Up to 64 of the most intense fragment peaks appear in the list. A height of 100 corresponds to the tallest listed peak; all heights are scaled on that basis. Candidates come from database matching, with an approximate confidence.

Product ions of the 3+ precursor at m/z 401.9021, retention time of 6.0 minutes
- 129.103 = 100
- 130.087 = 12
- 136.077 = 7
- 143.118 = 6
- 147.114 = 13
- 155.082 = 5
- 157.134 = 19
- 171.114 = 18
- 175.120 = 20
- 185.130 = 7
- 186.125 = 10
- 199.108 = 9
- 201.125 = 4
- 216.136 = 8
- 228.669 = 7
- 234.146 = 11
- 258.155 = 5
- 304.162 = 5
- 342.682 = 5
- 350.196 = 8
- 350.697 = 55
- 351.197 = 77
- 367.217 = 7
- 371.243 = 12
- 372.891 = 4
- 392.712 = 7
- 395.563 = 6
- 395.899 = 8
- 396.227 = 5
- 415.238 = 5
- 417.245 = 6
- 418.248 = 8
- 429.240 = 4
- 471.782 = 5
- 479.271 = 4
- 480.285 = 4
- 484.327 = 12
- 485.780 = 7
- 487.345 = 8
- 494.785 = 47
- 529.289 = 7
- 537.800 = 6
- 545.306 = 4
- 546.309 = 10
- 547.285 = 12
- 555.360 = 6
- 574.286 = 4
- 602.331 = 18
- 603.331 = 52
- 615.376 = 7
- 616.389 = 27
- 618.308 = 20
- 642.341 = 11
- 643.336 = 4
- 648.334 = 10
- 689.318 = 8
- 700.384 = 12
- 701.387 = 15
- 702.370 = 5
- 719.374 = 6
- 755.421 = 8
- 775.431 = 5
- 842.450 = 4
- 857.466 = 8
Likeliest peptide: SKGRPPAYLSK
Confidence: very high, 99%
Competing matches: none close
Molecular formula: C54H90N16O15
Precursor error: +6.1 ppm
Matched intensity: 30%
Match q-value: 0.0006
Protein match: CRISPR-associated protein Cas10/Cmr2, subtype III-B (DEACI_0433, A0A8S0XCT3)
Species: Acididesulfobacillus acetoxydans
Residues the ladder does not order: G3-R4, P5-Y8
Marked peaks: 129.103: y1-H2O; 130.087: y1-NH3; 136.077: imm. Y; 147.114: y1; 199.108: b2-NH3; 216.136: b2; 234.146: y2; 372.891: y10+++; 395.899: parent-H2O+++; 396.227: parent-NH3+++; 429.240: b8++; 485.780: b9++; 494.785: y9++; 529.289: b10++; 775.431: y7; 857.466: b8

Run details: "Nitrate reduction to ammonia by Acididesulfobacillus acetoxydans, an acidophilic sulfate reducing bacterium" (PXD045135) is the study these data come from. Sample species: Acididesulfobacillus acetoxydans. The sample: strain: DSM 29876; material: cells; medium: anoxic basal medium with glycerol and yeast extract; time: mid-exponential phase; treatment: nitrate as electron acceptor (20 mM nitrate). Digestion was done with trypsin. The mass spectrometer used was Orbitrap Exploris 480, with HCD as the fragmentation method.